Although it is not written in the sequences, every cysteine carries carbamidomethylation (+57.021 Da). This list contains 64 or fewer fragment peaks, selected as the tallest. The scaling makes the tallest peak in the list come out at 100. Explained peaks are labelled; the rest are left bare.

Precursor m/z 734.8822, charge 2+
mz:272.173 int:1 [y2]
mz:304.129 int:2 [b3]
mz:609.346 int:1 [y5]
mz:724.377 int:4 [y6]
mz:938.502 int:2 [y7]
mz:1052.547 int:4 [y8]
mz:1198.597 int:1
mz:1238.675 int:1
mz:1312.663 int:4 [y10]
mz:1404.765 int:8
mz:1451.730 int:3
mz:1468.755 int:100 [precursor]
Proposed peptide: GVM[Oxidation]INK[hydroxyisobutyryl]DVTHPR - 40%
Measured neutral mass: 1467.750 Da

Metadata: Species of origin: Mus musculus. Sample conditions: material: kidney. Proteins were subjected to digestion with trypsin. MS/MS acquired on timsTOF Pro. Fragments with a clear isotope pattern were recalculated as singly charged ions.